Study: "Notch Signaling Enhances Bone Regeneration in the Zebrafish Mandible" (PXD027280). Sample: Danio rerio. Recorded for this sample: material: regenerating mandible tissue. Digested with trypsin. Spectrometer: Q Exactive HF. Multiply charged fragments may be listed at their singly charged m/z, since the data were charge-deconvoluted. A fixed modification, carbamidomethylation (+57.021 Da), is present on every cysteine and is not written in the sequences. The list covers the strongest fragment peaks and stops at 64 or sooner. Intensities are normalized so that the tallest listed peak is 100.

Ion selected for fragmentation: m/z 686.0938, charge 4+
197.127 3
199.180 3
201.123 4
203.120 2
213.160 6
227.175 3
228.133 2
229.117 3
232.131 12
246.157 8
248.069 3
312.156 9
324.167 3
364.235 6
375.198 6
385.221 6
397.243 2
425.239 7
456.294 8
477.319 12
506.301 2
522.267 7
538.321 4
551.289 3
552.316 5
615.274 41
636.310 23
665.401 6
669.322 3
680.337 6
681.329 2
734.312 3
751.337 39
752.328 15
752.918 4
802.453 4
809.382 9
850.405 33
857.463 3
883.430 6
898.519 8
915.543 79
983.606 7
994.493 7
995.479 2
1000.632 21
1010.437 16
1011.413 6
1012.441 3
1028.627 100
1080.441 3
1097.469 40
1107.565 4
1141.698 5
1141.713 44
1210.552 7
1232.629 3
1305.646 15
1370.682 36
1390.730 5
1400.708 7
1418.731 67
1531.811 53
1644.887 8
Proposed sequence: VSHGGLEEGKPVDLILSCVDNFEAR
Confidence: 99%
Mods: only the fixed ones; Molecular formula: C118H189N33O40S; Precursor error: -1.1 ppm; Bonds covered: 16 of 24; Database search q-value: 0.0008; From protein: Ubiquitin-like modifier-activating enzyme 5 (uba5, X1WER2); Residues: 160-184; Protein's organism: Danio rerio; Observed mass: 2740.346 Da; Order taken from the database: V1-H3, G4-L6, G9-K10, P11-D13, A24-R25
Fragment matches:
197.127 3 int(PV)
199.180 3 int(LI-CO)
201.123 4 int(LS)
203.120 2 unknown
213.160 6 unknown
227.175 3 int(LI)
228.133 2 int(GGL)
229.117 3 int(DL)
232.131 12 unknown
246.157 8 y2
248.069 3 int(SC)
312.156 9 int(PVD)
324.167 3 b3
364.235 6 unknown
375.198 6 y3
385.221 6 unknown
397.243 2 unknown
425.239 7 int(PVDL)
456.294 8 unknown
477.319 12 unknown
506.301 2 unknown
522.267 7 y4
538.321 4 int(PVDLI)
551.289 3 b6
552.316 5 unknown
615.274 41 unknown
636.310 23 y5
665.401 6 unknown
669.322 3 unknown
680.337 6 b7
681.329 2 unknown
734.312 3 y6-NH3
751.337 39 y6
752.328 15 unknown
752.918 4 unknown
802.453 4 unknown
809.382 9 b8
850.405 33 y7
857.463 3 b17-H2O(2+)
883.430 6 unknown
898.519 8 unknown
915.543 79 unknown
983.606 7 unknown
994.493 7 b10
995.479 2 unknown
1000.632 21 unknown
1010.437 16 y8
1011.413 6 unknown
1012.441 3 unknown
1028.627 100 unknown
1080.441 3 y9-NH3
1097.469 40 y9
1107.565 4 unknown
1141.698 5 unknown
1141.713 44 unknown
1210.552 7 y10
1232.629 3 unknown
1305.646 15 b13
1370.682 36 unknown
1390.730 5 a14
1400.708 7 b14-H2O
1418.731 67 b14
1531.811 53 b15
1644.887 8 b16